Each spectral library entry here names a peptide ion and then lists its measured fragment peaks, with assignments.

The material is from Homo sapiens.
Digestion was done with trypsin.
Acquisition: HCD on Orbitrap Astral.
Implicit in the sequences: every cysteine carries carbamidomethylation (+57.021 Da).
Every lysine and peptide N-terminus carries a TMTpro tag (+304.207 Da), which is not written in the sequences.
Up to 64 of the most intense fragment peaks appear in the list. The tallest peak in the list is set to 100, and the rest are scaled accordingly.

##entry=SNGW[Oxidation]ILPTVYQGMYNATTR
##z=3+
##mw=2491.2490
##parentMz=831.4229
m/z,intensidad [%],asignación
110.07,8,
136.08,7,Y immonium
181.10,11,
230.17,14,
270.16,6,
305.22,6,cleaved tag
323.23,12,
343.18,4,
351.18,6,
376.25,5,
377.21,6,y3
438.74,6,
439.74,4,
491.28,18,
496.28,4,
502.29,5,
503.79,4,
506.30,4,b2
517.80,5,
546.36,6,
548.30,12,
562.29,8,y5
563.31,26,b3
582.24,5,
619.39,7,
621.33,9,
633.39,13,
661.38,45,
676.38,7,
677.73,5,
696.88,5,
704.43,5,
732.42,100,
737.10,8,
747.39,6,
755.68,5,
765.39,23,b4
800.41,6,
818.00,6,
819.09,6,
842.39,4,
856.39,7,y7
858.54,4,
861.44,4,b5-NH3
878.47,13,b5
878.79,5,
900.78,8,
913.41,6,y8
934.15,6,
973.54,5,b6-H2O
984.86,10,
991.56,11,b6
999.49,5,
1003.57,5,
1024.07,5,
1041.49,6,y9
1081.57,6,
1109.56,5,
1169.51,4,
1204.53,13,y10
1220.14,4,
1301.14,8,
1484.81,6,
1501.70,8,y13
How sure: 90%

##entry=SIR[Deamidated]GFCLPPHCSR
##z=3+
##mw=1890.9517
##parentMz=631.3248
m/z,intensidad [%],asignación
110.07,10,H immonium
113.07,12,
114.05,7,
115.09,8,
120.08,52,F immonium
136.08,21,
158.09,5,y1-NH3
159.09,11,
175.12,5,y1
177.10,16,
235.12,8,PH internal
246.13,11,CL-CO internal
274.12,10,CL internal
280.12,14,y4++
305.21,7,cleaved tag
323.21,16,
328.65,21,y5++
351.71,10,b4-NH3++
365.13,5,GFC internal
376.23,6,
377.18,24,y6++
392.25,15,b1
422.18,11,y3
437.76,5,
477.34,7,a2
487.32,6,b2-H2O
499.21,5,
503.35,5,
504.34,10,
505.33,24,b2
522.36,13,
532.34,6,
538.35,8,
559.24,12,y4
587.05,9,
596.26,5,
597.25,6,
603.39,7,
619.41,15,
639.27,5,y5-NH3
645.39,17,b3-NH3
656.29,51,y5
662.41,8,b3
682.61,6,
693.31,8,
700.71,5,
702.41,37,b4-NH3
719.44,25,b4
735.34,10,y6-H2O
736.32,10,y6-NH3
753.34,100,y6
771.71,6,
849.48,10,b5-NH3
866.43,15,y7
866.51,8,b5
918.50,7,
998.54,7,
1006.67,5,
1009.50,5,b6-NH3
1026.46,14,y8
1100.65,8,
1106.66,6,
1230.55,11,y10
1232.90,6,
How sure: 90%